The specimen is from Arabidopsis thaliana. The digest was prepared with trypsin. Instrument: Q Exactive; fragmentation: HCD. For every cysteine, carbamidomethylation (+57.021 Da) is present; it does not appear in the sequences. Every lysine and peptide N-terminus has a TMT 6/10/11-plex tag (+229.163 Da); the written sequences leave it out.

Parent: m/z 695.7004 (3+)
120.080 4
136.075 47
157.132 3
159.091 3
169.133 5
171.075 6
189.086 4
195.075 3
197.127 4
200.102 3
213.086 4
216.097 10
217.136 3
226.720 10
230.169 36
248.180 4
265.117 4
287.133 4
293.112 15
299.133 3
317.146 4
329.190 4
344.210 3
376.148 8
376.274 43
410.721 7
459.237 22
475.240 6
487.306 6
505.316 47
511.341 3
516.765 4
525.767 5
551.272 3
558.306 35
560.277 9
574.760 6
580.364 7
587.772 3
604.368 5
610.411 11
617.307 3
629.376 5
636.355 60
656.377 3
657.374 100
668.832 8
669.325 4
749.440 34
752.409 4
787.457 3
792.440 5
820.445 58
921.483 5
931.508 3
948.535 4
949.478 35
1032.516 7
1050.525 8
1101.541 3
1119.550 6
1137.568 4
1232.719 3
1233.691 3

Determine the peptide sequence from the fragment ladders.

The precursor, m/z 695.7004 with charge state 3+, has neutral mass 2084.079 Da.

Start at 19.018 (water plus a proton) and follow the y series from the C-terminus:
y1 376.274: +357.256 = K(+229.16)
y2 505.316: +129.042 = E
y3 636.355: +131.039 = M
y4 749.440: +113.085 = L/I
y6 948.535: +199.095 = a gap that may be A + Q (this step gives no order)
What is left from the last y ion to MH+: 1136.55 = an unread stretch

b ions, from the N-terminus, starting at a proton (1.007):
b1 344.210: +343.203 = N with the terminal +229.16
b2 459.237: +115.027 = D
b3 558.306: +99.069 = V
b4 657.374: +99.068 = V
b6 949.478: +292.104 = a gap that may be E + Y (this step gives no order)
b7 1050.525: +101.047 = T

The complement of y 948.535 lies 87.03 from b 1050.525: S

Together the steps give NDVV[292.104]TS[199.095]LMEK, with each open stretch written as its mass. L stands for leucine or isoleucine, which have the same mass.

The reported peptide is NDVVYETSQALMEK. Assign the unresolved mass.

292.104 = YE (calculated 292.106)
199.095 = QA (calculated 199.096)
Total: 2084.087 Da calculated, 2084.079 Da from the precursor.

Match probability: 99%
Fragment annotation: y1 +K (376.274), y2 +E (505.316), y3 +M (636.355), y4 +L (749.440), y6 +QA (948.535), b1 +N (344.210), b2 +D (459.237), b3 +V (558.306), b4 +V (657.374), b6 +YE (949.478), b7 +T (1050.525), y2-H2O (487.306), b7-H2O (1032.516), b8-H2O (1119.550), a4 (629.376), a6 (921.483), int TS-H2O (171.075), int TS (189.086), int QA (200.102), int SQ (216.097), int YE-CO (265.117), int SQA (287.133), int YE (293.112), int TSQ-H2O (299.133), int TSQ (317.146), imm Y (136.075), tag ion (230.169)